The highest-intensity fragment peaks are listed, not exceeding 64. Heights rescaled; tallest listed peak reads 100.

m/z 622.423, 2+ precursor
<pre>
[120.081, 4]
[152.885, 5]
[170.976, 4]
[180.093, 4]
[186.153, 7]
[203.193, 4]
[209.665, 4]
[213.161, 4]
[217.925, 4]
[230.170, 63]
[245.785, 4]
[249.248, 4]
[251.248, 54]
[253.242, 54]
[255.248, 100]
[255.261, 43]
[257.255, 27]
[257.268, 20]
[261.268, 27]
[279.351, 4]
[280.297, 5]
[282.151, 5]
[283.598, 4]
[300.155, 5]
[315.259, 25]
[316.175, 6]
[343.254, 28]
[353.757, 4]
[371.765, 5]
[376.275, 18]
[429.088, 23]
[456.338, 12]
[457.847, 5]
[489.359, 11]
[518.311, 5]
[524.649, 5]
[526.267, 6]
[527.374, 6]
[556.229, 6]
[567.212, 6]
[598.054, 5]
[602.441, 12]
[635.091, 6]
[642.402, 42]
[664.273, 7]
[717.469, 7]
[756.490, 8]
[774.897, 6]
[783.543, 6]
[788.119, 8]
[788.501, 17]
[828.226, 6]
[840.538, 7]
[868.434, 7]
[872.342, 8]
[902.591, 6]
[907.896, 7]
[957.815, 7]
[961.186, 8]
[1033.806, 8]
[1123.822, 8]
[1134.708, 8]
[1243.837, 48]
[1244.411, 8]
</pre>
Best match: (+229.16)-LLADILK(+229.16), probability 99%
PTMs: a TMT 6/10/11-plex tag on the N-terminus and a TMT 6/10/11-plex tag on K7; Calculated monoisotopic mass: 1242.8317 Da; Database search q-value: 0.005; Measured neutral mass: 1242.831 Da
Peak assignments:
376.28 y(1)+
489.36 y(2)+
602.44 y(3)+
717.47 y(4)+
788.50 y(5)+
343.25 b(1)+
456.34 b(2)+
527.37 b(3)+
642.40 b(4)+
315.26 a(1)+
1243.84 precursor+
230.17 intact tag

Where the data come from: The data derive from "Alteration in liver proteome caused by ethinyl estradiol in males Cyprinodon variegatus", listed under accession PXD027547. Organism of origin: Cyprinodon variegatus. Experimental condition: run type: fraction series; material: liver; sex: male; TMT mix: 5 ethinyl estradiol 100 ng/L pools and 5 solvent control (DMSO) pools; time: 7 days exposure. For digestion, trypsin was used. Measurements were performed with LTQ Orbitrap Elite as the instrument.